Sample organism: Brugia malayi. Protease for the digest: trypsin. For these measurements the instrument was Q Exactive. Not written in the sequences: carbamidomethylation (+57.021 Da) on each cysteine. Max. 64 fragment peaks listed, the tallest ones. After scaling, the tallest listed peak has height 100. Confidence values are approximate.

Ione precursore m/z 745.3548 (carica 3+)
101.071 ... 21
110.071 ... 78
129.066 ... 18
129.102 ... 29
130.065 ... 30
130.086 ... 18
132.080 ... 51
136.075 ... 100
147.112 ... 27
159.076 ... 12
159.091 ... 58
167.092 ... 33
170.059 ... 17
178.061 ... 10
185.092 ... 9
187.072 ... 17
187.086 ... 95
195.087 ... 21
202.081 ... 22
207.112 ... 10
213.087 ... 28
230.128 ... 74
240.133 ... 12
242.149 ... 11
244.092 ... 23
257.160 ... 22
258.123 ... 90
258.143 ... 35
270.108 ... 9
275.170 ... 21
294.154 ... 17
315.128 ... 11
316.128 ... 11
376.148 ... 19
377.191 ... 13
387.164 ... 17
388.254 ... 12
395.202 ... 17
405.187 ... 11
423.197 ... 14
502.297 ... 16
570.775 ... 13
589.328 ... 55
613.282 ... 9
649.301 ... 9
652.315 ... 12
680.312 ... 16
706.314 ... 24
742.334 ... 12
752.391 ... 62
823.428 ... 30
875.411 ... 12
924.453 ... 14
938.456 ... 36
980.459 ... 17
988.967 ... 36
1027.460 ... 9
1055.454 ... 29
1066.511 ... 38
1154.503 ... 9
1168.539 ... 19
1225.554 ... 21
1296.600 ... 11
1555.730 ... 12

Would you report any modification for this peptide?
No, nothing to report.

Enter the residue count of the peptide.
20 amino acid residues.

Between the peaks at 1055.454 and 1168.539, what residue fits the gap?
Measured gap 113.085 versus residue mass 113.084: a match to leucine or isoleucine (L/I).

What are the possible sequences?
AWEVGHPDYLGADAYSNIQK, 99%

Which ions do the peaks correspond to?
Imm-Q	101.071
Imm-H	110.071
int. GA	129.066
y1-H2O	129.102
y1-NH3	130.086
Imm-Y	136.075
y1	147.112
int. AD-CO	159.076
Imm-W	159.091
int. GH-CO	167.092
int. PD-CO	185.092
int. AD	187.072
int. GH	195.087
int. SN	202.081
int. PD	213.087
a2	230.128
int. IQ	242.149
int. GAD	244.092
y2-H2O	257.160
b2	258.123
y2-NH3	258.143
y2	275.170
int. VGH	294.154
int. GADA	315.128
int. WE	316.128
int. PDY	376.148
b3	387.164
y3	388.254
int. EVGH	423.197
y4	502.297
y5	589.328
b11^2	613.282
a6	652.315
b6	680.312
b13^2	706.314
y6	752.391
y7	823.428
y17^2	924.453
y8	938.456
y18^2	988.967
a9	1027.460
b9	1055.454
y10	1066.511
b10	1168.539
b11	1225.554
b12	1296.600

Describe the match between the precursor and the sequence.
Calculation gives m/z 745.3553, hence an error of -0.6 ppm.

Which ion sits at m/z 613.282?
The peak at m/z 613.282 is the ion b11^2, which here means the first 11 residues (AWEVGHPDYLG), charge 2+.

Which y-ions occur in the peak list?
y1, y2, y3, y4, y5, y6, y7, y8, y10, y17 and y18.

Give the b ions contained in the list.
b2, b3, b6, b9, b10, b11, b12 and b13.